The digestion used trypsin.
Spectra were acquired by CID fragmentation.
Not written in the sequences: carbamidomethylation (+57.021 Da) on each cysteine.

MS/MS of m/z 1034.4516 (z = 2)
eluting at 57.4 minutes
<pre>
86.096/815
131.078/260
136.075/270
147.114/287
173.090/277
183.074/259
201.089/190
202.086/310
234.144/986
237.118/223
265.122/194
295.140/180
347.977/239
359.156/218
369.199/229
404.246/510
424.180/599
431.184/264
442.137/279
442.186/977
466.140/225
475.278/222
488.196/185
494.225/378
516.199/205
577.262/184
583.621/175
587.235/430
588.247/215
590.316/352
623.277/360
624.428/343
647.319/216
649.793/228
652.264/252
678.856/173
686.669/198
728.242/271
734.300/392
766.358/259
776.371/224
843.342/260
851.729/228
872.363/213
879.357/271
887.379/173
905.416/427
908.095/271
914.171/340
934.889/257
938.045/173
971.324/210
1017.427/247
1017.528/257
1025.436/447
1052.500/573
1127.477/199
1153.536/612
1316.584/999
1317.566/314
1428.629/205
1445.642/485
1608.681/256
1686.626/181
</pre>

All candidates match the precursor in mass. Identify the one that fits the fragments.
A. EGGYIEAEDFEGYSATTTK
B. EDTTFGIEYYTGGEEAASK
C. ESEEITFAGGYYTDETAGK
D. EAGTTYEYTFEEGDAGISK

EAGTTYEYTFEEGDAGISK, listed as D.

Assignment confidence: secure
Identified fragments:
86.096 → immonium L/I
136.075 → immonium Y
147.114 → y1
173.090 → a2
183.074 → b2-H2O
201.089 → b2
234.144 → y2
359.156 → b4
404.246 → y4
442.186 → b5-H2O
475.278 → y5
577.262 → y11++
590.316 → y6
623.277 → b6
649.793 → y12-H2O++
734.300 → b7-H2O
776.371 → y8
905.416 → y9
1025.436 → parent-H2O++
1052.500 → y10
1153.536 → y11
1316.584 → y12
1428.629 → y13-NH3
1445.642 → y13
1608.681 → y14